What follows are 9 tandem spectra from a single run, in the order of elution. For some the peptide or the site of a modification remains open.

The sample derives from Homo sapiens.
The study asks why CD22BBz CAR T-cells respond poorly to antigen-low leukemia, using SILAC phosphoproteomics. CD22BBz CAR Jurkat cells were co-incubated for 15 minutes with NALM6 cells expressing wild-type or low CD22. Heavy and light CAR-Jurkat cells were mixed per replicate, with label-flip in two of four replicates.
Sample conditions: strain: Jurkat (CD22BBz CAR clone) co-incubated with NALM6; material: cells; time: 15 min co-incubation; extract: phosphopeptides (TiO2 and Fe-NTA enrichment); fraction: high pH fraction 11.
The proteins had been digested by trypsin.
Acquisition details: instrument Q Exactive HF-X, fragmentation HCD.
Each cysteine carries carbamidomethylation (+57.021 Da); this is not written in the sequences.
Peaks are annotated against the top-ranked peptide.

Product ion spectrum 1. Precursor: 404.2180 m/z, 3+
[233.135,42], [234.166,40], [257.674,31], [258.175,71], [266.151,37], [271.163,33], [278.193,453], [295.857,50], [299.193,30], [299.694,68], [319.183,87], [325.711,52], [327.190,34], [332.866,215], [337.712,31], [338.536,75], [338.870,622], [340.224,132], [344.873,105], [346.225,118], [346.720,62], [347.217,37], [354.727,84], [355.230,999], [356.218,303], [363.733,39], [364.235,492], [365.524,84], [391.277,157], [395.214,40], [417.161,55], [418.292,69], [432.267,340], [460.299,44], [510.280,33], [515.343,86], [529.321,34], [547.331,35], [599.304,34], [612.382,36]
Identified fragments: no assignments
Peptide call: none found

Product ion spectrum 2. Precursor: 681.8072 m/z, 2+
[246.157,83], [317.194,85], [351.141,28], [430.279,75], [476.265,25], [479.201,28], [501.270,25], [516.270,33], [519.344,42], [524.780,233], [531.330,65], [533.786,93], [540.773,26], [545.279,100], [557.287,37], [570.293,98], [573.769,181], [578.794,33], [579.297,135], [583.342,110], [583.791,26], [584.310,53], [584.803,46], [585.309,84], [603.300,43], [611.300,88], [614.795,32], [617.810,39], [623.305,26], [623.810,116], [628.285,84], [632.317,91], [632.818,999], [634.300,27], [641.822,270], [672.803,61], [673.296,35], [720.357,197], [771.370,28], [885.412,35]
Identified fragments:
| m/z | ion |
|---|---|
| 623.31 | y5 |
| 720.36 | y6 +P |
| 573.77 | y9(2+) +PR(+6.02)S(+79.97) |
| 476.27 | b4 |
| 524.78 | y9-98(2+) |
| 545.28 | b5-98 |
| 632.82 | p-98(2+) |
| 672.80 | p-18(2+) |
| 673.30 | p-17(2+) |
Peptide call: SEPR(+6.02)S(+79.97)PSHSMR(+6.02)
Certainty: likely

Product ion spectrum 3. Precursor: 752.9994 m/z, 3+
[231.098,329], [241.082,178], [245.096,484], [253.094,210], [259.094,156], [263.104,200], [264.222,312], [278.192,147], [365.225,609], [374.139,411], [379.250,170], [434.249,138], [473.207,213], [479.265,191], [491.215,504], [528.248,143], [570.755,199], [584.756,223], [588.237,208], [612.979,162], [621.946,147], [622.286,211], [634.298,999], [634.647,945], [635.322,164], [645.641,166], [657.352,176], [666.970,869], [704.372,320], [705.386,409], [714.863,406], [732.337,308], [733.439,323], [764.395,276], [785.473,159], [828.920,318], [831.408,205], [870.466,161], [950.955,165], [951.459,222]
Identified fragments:
| m/z | ion |
|---|---|
| 365.23 | y3 +PSR(+6.02) |
| 732.34 | y6 +SIS(+79.97) |
| 831.41 | y7 +V |
| 528.25 | y9(2+) +SH |
| 666.97 | y17(3+) |
| 259.09 | b2 +EE |
| 434.25 | y4-98 |
| 733.44 | y7-98 |
| 479.27 | y9-98(2+) |
| 657.35 | y12-98(2+) |
| 714.86 | y13-98(2+) |
| 764.40 | y14-98(2+) |
| 828.92 | y15-98(2+) |
| 950.96 | y17-98(2+) |
| 241.08 | b2-18 |
| 231.10 | a2 |
| 374.14 | EPM(+15.99) internal |
| 473.21 | PM(+15.99)EV internal |
| 588.24 | PM(+15.99)EVD internal |
| 951.46 | y17-98(2+) iso1 |
Peptide call: EEPM(+15.99)EVDIQDSHVSIS(+79.97)PSR(+6.02)
Certainty: probable

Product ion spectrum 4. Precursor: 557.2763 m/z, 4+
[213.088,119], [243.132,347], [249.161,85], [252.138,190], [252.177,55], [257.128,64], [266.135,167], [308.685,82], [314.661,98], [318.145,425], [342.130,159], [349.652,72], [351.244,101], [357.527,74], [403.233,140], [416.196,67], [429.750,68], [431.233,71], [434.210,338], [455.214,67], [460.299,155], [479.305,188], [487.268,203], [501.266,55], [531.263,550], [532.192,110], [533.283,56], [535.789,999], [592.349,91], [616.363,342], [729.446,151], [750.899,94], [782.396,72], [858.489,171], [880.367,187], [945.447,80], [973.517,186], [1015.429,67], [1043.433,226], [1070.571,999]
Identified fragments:
| m/z | ion |
|---|---|
| 252.18 | y2 +AR(+6.02) |
| 351.24 | y3 +V |
| 479.31 | y4 +Q |
| 616.36 | y5 +H |
| 308.69 | y5(2+) |
| 729.45 | y6 +L |
| 858.49 | y7 +E |
| 429.75 | y7(2+) |
| 973.52 | y8 +D |
| 487.27 | y8(2+) |
| 1070.57 | y9 +P |
| 535.79 | y9(2+) |
| 357.53 | y9(3+) |
| 750.90 | y13(2+) |
| 533.28 | y14(3+) +P |
| 532.19 | b4 |
| 880.37 | b8 |
| 1043.43 | b9 +Y |
| 434.21 | b4-98 |
| 531.26 | b5-98 |
| 266.14 | b5-98(2+) |
| 314.66 | b6-98(2+) |
| 782.40 | b8-98 |
| 945.45 | b9-98 |
| 1015.43 | a9 |
| 213.09 | PD internal |
| 243.13 | EL internal |
| 318.15 | PGY internal |
| 342.13 | PDE internal |
| 455.21 | IPDE internal |
Peptide call: DR(+6.02)SS(+79.97)PPPGYIPDELHQVAR(+6.02)
Certainty: likely
Competing matches: DR(+6.02)S(+79.97)SPPPGYIPDELHQVAR(+6.02) (unlikely)
Localization is not certain.

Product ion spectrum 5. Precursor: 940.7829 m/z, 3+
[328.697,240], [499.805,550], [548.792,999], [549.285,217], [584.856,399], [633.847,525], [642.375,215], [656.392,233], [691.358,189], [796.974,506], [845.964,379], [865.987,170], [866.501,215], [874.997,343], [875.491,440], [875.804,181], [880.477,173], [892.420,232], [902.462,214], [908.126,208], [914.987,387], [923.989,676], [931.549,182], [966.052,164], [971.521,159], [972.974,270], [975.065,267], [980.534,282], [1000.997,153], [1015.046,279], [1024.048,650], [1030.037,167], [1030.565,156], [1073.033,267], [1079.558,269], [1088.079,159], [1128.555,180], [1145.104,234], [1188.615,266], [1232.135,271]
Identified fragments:
| m/z | ion |
|---|---|
| 656.39 | y5 |
| 328.70 | y5(2+) |
| 548.79 | y8(2+) +PR(+6.02)T(+79.97) |
| 633.85 | y10(2+) +AV |
| 691.36 | y11(2+) +D |
| 845.96 | y14(2+) +PVL |
| 972.97 | y16(2+) +SS(+79.97) |
| 1073.03 | y18(2+) +SI |
| 1079.56 | y8-17 |
| 499.81 | y8-98(2+) |
| 584.86 | y10-98(2+) |
| 642.38 | y11-98(2+) |
| 796.97 | y14-98(2+) |
| 880.48 | y15-98(2+) |
| 923.99 | y16-98(2+) |
| 980.53 | y17-98(2+) |
| 1024.05 | y18-98(2+) |
| 1088.08 | y19-98(2+) |
| 1128.56 | y19-17(2+) |
| 1145.10 | y20-98(2+) |
| 1188.62 | y21-98(2+) |
| 1232.14 | y22-98(2+) |
| 908.13 | p-98(3+) |
Peptide call: AGMSSNQSISS(+79.97)PVLDAVPR(+6.02)T(+79.97)PSR(+6.02)ER(+6.02)
Certainty: probable
Competing matches: AGMSSNQSISS(+79.97)PVLDAVPR(+6.02)TPS(+79.97)R(+6.02)ER(+6.02) (unlikely)
Localization is not certain.

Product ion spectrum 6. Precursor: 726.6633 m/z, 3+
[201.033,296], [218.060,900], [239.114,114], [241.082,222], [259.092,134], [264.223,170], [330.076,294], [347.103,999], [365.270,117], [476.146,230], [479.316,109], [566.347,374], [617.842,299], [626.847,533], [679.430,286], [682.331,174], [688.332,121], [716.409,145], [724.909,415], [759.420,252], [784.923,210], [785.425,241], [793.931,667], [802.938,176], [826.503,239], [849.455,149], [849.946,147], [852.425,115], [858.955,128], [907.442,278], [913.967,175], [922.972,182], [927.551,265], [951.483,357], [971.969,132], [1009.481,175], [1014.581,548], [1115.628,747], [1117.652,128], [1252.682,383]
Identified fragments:
| m/z | ion |
|---|---|
| 264.22 | y2 +LK(+4.03) |
| 365.27 | y3 +T |
| 479.32 | y4 +N |
| 566.35 | y5 +S |
| 679.43 | y6 +L |
| 826.50 | y7 +F |
| 927.55 | y8 +T |
| 1014.58 | y9 +S |
| 1115.63 | y10 +T |
| 1252.68 | y11 +H |
| 626.85 | y11(2+) |
| 724.91 | y13(2+) +PV |
| 1009.48 | y18(2+) |
| 218.06 | b2 +CG |
| 347.10 | b3 +E |
| 476.15 | b4 +E |
| 617.84 | y11-18(2+) |
| 759.42 | y14-98(2+) |
| 802.94 | y15-98(2+) |
| 907.44 | y16-18(2+) |
| 971.97 | y17-18(2+) |
| 239.11 | HT internal |
| 241.08 | EE-18 internal |
| 259.09 | EE internal |
Peptide call: CGEESS(+79.97)PVHTSTFLSNTLK(+4.03)
Certainty: confident

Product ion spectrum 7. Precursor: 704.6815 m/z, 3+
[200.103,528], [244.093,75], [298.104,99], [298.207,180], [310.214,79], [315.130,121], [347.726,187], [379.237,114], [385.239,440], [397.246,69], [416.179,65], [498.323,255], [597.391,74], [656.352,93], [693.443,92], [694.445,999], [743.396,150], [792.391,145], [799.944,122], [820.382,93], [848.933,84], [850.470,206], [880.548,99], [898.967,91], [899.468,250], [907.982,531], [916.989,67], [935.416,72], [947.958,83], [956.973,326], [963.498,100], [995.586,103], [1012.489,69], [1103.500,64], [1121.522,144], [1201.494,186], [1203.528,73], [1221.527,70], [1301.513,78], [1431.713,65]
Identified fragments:
| m/z | ion |
|---|---|
| 298.21 | y2 +FK(+4.03) |
| 385.24 | y3 +S |
| 498.32 | y4 +I |
| 597.39 | y5 +V |
| 694.45 | y6 +P |
| 347.73 | y6(2+) |
| 880.55 | y8 +SV |
| 792.39 | y14(2+) |
| 848.93 | y15(2+) +I |
| 956.97 | y17(2+) +DT |
| 200.10 | b2 +AQ |
| 315.13 | b3 +D |
| 416.18 | b4 +T |
| 743.40 | y14-98(2+) |
| 799.94 | y15-98(2+) |
| 850.47 | y16-98(2+) |
| 907.98 | y17-98(2+) |
| 947.96 | y17-18(2+) |
| 1012.49 | y18-17(2+) |
| 298.10 | b3-17 |
| 1301.51 | b12-18 |
| 244.09 | QD internal |
| 310.21 | PVI internal |
| 397.25 | PVIS internal |
Peptide call: AQDTISR(+6.02)GS(+79.97)DDSVPVISFK(+4.03)
Certainty: likely
Competing matches: AQDTIS(+79.97)R(+6.02)GSDDSVPVISFK(+4.03) (unlikely)
Localization is not certain.

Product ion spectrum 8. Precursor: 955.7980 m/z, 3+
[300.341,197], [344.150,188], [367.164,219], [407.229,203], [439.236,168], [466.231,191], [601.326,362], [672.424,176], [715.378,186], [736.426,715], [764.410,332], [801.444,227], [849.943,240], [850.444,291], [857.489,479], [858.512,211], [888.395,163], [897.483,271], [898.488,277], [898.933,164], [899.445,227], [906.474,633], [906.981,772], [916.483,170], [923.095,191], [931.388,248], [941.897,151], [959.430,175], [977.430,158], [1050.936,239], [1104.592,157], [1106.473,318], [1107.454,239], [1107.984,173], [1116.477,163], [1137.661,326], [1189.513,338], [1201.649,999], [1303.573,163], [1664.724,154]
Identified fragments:
| m/z | ion |
|---|---|
| 736.43 | y6 |
| 1104.59 | y10 |
| 1201.65 | y11 +P |
| 601.33 | y11(2+) |
| 977.43 | b10 |
| 1106.47 | b11 +E |
| 1664.72 | b16 |
| 672.42 | y6-64 |
| 888.40 | b9-18 |
| 959.43 | b10-18 |
| 1189.51 | b12-18 |
| 1303.57 | b13-18 |
| 367.16 | PGPD internal |
| 466.23 | PGPDV internal |
Peptide call: VPT(+79.97)PSSVASAETNSQQPGPDVPVLEM(+15.99)K(+4.03)
Certainty: unlikely
Competing matches: VPTPSS(+79.97)VASAETNSQQPGPDVPVLEM(+15.99)K(+4.03) (unlikely); VPTPS(+79.97)SVASAETNSQQPGPDVPVLEM(+15.99)K(+4.03) (unlikely)
Localization is not certain.

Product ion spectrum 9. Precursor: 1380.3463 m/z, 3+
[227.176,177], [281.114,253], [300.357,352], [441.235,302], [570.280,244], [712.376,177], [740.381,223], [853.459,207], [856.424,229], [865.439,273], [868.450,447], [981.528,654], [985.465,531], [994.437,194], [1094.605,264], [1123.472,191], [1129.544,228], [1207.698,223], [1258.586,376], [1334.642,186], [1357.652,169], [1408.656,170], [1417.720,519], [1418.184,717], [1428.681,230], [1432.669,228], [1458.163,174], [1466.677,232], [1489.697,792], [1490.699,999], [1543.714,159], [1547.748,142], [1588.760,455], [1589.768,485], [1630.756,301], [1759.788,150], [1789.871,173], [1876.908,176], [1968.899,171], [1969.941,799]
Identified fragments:
| m/z | ion |
|---|---|
| 856.42 | y6 |
| 1129.54 | y8 +CL |
| 1258.59 | y9 +E |
| 1357.65 | y10 +V |
| 1428.68 | y11 +A |
| 1543.71 | y12 +D |
| 1630.76 | y13 +S |
| 1759.79 | y14 +E |
| 1969.94 | y16 +PL |
| 985.47 | y16(2+) |
| 1334.64 | y23(2+) |
| 1466.68 | y25(2+) +PS(+79.97) |
| 227.18 | b2 +II |
| 853.46 | b8 |
| 1094.61 | b10 +LQ |
| 1207.70 | b11 +L |
| 1458.16 | y25-17(2+) |
| 441.24 | PTLE internal |
| 570.28 | PTLEE internal |
Peptide call: IIPTLEEGLQLPS(+79.97)PTATSQLPLESDAVECLNYQHYK(+4.03)
Certainty: probable